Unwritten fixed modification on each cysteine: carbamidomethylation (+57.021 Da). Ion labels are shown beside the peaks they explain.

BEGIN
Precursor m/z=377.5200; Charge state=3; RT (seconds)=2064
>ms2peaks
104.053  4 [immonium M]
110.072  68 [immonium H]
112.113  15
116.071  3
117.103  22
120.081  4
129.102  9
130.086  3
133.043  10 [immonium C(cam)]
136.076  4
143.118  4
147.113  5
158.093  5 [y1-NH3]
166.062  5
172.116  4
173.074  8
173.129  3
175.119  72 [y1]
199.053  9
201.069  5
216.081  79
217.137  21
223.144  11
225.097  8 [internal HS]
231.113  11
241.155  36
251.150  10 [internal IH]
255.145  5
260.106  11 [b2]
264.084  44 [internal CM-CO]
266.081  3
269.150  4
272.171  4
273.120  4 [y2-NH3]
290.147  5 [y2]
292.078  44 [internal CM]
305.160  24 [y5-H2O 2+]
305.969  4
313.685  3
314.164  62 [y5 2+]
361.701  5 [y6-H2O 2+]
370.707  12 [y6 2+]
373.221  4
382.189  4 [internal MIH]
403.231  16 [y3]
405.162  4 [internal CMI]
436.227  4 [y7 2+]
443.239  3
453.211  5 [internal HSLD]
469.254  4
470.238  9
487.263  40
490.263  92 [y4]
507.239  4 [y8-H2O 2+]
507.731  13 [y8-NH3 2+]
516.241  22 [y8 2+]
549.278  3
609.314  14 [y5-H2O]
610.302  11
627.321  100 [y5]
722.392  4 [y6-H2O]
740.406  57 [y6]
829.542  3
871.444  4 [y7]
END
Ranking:
1. VCMIHSLDR [very strong]
Mass error: +0.8 ppm
Intensity explained: 67%
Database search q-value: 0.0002
Observed mass: 1129.538 Da
Order not fixed by the main ion series: none

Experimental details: Species of origin: Clostridioides difficile 630. The sample: strain: 630; material: spores; extract: total spore proteins, urea 8 M. Protein digestion was performed with trypsin. Fragmentation by HCD; spectra measured on Q Exactive HF.